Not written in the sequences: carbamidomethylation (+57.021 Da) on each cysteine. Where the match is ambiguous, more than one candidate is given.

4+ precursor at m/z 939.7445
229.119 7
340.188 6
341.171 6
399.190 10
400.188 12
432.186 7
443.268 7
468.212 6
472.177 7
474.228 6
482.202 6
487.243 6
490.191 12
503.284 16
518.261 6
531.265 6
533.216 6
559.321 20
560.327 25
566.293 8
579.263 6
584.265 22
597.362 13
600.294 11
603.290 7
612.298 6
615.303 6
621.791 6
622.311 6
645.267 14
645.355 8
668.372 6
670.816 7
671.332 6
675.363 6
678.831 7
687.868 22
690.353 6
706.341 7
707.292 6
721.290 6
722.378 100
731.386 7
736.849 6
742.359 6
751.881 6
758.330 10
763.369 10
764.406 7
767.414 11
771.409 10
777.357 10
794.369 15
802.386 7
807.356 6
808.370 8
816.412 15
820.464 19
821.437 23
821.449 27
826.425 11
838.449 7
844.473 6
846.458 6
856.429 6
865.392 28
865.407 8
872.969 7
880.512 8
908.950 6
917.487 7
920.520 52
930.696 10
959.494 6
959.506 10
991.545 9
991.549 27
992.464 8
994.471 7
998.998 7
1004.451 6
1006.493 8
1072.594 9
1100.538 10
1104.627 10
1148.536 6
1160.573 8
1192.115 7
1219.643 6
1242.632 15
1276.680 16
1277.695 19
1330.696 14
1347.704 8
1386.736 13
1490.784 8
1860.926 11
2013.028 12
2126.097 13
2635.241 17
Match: YVELNSSAPVSILQEIYGTTATAQDIAVVYPSSLR (90%)
PTMs: none
Elemental formula: C168H267N41O56
Calculated monoisotopic mass: 3754.9305 Da
Bonds covered: 12 of 34
Protein's organism: Chryseobacterium nematophagum
Neutral mass: 3754.949 Da
Residues whose order the peaks leave open: Y1-S6, S7-L13, Q14-E15, Y17-T19, T20-A23, Q24-D25, P31-R35
Peak identities:
559.321,y5
722.378,y6
821.449,y7
920.520,y8
991.549,y9
1104.627,y10
1347.704,y12
846.458,y16++
2013.028,y19
2126.097,y20
1192.115,y22++
706.341,b6
1330.696,y12-NH3
1242.632,b12-H2O
2635.241,b25-NH3

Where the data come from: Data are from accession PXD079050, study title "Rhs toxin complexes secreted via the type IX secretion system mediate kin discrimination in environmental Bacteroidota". This sample is of Chryseobacterium nematophagum origin. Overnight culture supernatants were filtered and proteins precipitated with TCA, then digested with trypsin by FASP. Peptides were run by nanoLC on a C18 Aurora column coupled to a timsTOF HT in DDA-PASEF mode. Sample conditions: material: culture supernatant (secreted proteins); genotype: wild type; time: overnight culture; extract: TCA precipitation. The protease used was trypsin. The spectra were recorded on timsTOF HT.